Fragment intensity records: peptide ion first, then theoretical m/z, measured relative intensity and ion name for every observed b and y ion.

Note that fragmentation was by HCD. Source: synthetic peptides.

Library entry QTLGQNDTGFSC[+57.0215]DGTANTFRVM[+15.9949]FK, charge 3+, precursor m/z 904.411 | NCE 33
147.113	999	y(1)
230.114	724	b(2)
294.181	161	y(2)
343.198	269	b(3)
843.455	250	y(6)
915.417	272	b(9)
927.419	619	y(16)^2
1402.678	284	y(12)

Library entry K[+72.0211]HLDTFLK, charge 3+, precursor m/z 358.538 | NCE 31
130.602	4	y(2)^2
147.113	999	y(1)
169.595	67	b(2)^2
204.136	275	y(3)^2
254.660	61	y(4)^2
260.197	749	y(2)
283.650	299	b(4)^2
334.174	107	b(5)^2
338.182	825	b(2)
368.716	28	y(6)^2
407.265	491	y(3)
437.245	133	y(7)^2
451.266	248	b(3)
464.250	31	b(7)^2
508.313	249	y(4)
566.293	400	b(4)
623.340	314	y(5)
667.341	211	b(5)
736.424	63	y(6)
814.409	63	b(6)
873.483	44	y(7)

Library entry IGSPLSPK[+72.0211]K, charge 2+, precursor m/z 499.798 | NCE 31
147.113	999	y(1)
171.113	298	b(2)
258.145	118	b(3)
347.229	216	y(2)
355.198	342	b(4)
371.229	311	y(6)^2
443.256	234	y(8)^2
468.282	276	b(5)
531.314	696	y(4)
555.314	119	b(6)
644.398	77	y(5)
652.366	14	b(7)
828.483	401	y(7)
885.504	893	y(8)

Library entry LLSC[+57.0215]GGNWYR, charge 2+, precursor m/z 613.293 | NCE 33
175.119	674	y(1)
227.175	231	b(2)
314.207	65	b(3)
338.182	37	y(2)
695.326	54	y(5)
752.347	496	y(6)
912.378	238	y(7)
999.410	999	y(8)
1112.494	79	y(9)

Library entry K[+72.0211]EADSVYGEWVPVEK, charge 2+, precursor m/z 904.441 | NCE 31
147.113	72	y(1)
276.155	177	y(2)
330.166	321	b(2)
375.224	71	y(3)
401.203	194	b(3)
433.201	10	b(7)^2
461.711	3	b(8)^2
472.277	999	y(4)
516.230	99	b(4)
571.345	103	y(5)
603.262	51	b(5)
619.272	12	b(10)^2
646.830	8	y(11)^2
702.330	34	b(6)
704.343	12	y(12)^2
757.424	57	y(6)
865.394	36	b(7)
886.467	49	y(7)
943.488	79	y(8)
1106.552	134	y(9)
1205.620	33	y(10)
1292.652	34	y(11)
1336.606	18	b(11)
1407.679	15	y(12)
1433.658	6	b(12)
1478.716	40	y(13)
1607.759	6	y(14)

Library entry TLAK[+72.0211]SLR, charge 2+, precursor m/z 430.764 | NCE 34
175.119	999	y(1)
215.139	40	b(2)
286.176	23	b(3)
288.203	35	y(2)
375.235	140	y(3)
575.351	71	y(4)

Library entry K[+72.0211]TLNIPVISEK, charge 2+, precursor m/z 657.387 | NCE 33
147.113	199	y(1)
276.155	32	y(2)
302.171	334	b(2)
363.187	401	y(3)
415.255	124	b(3)
476.271	223	y(4)
529.298	170	b(4)
575.340	29	y(5)
642.382	121	b(5)
672.393	999	y(6)
785.477	277	y(7)
899.520	248	y(8)
1012.604	386	y(9)
1113.651	185	y(10)

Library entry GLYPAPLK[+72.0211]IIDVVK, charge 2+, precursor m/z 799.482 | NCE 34
147.113	260	y(1)
171.113	142	b(2)
246.181	144	y(2)
334.176	82	b(3)
345.250	113	y(3)
431.229	64	b(4)
460.277	139	y(4)
502.266	30	b(5)
548.852	999	y(9)^2
573.361	139	y(5)
584.371	135	y(10)^2
632.897	201	y(11)^2
686.445	248	y(6)
714.429	68	y(12)^2
886.561	322	y(7)
999.645	156	y(8)
1096.698	881	y(9)
1167.735	224	y(10)
1264.787	661	y(11)

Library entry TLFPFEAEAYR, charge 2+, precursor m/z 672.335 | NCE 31
175.119	499	y(1)
215.139	999	b(2)
305.153	31	y(5)^2
338.182	41	y(2)
362.207	57	b(3)
409.219	115	y(3)
491.735	597	y(8)^2
538.262	54	y(4)
565.269	160	y(9)^2
609.299	240	y(5)
738.342	284	y(6)
885.410	271	y(7)
935.451	9	b(8)
982.463	920	y(8)
1129.531	167	y(9)
1242.615	7	y(10)

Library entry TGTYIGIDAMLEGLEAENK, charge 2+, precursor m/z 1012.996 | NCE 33
147.113	102	y(1)
159.076	193	b(2)
260.124	910	b(3)
261.156	433	y(2)
390.198	199	y(3)
423.187	431	b(4)
461.235	615	y(4)
536.271	159	b(5)
590.278	448	y(5)
593.293	111	b(6)
703.362	173	y(6)
706.377	38	b(7)
745.364	27	y(14)^2
760.384	768	y(7)
889.426	476	y(8)
1002.510	452	y(9)
1133.551	286	y(10)
1204.588	427	y(11)
1319.615	641	y(12)
1432.699	191	y(13)
1489.720	999	y(14)
1602.804	190	y(15)

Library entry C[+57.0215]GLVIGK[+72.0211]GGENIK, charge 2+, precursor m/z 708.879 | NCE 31
147.113	695	y(1)
260.197	84	y(2)
331.143	83	b(3)
374.240	133	y(3)
430.212	17	b(4)
457.742	129	b(9)^2
494.277	88	y(9)^2
503.282	77	y(4)
543.811	22	y(10)^2
560.304	162	y(5)
600.317	89	b(6)
617.325	328	y(6)
800.433	42	b(7)
857.455	51	b(8)
874.463	999	y(8)
987.547	685	y(9)
1086.615	251	y(10)
1157.562	25	b(11)
1256.721	49	y(12)

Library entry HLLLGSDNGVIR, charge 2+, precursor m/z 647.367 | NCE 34
175.119	278	y(1)
251.150	711	b(2)
288.203	31	y(2)
364.234	163	b(3)
477.318	61	b(4)
558.336	200	y(5)
673.363	27	y(6)
760.395	46	y(7)
817.416	402	y(8)
930.500	494	y(9)
1006.532	27	b(10)
1043.584	999	y(10)
1156.668	258	y(11)

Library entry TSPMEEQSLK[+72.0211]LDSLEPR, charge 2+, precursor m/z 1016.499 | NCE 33
175.119	418	y(1)
272.172	999	y(2)
286.140	131	b(3)
601.330	535	y(5)
716.357	346	y(6)
829.441	465	y(7)
1029.557	622	y(8)
1142.642	266	y(9)
1229.674	673	y(10)
1357.732	499	y(11)
1486.775	315	y(12)
1615.817	337	y(13)

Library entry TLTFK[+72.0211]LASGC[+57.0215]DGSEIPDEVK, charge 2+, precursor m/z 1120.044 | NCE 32
147.113	40	y(1)
215.139	72	b(2)
246.181	73	y(2)
316.187	91	b(3)
375.224	41	y(3)
463.255	17	b(4)
490.251	23	y(4)
587.304	999	y(5)
624.774	5	y(11)^2
633.805	3	b(11)^2
663.371	78	b(5)
700.388	94	y(6)
776.455	55	b(6)
826.895	3	b(15)^2
829.430	30	y(7)
847.492	36	b(7)
888.920	3	y(16)^2
934.524	10	b(8)
973.484	88	y(9)
991.546	5	b(9)
1046.991	10	b(19)^2
1069.520	5	y(19)^2
1088.511	44	y(10)
1151.577	1	b(10)
1305.563	37	y(12)
1749.836	1	b(16)
1993.906	5	b(18)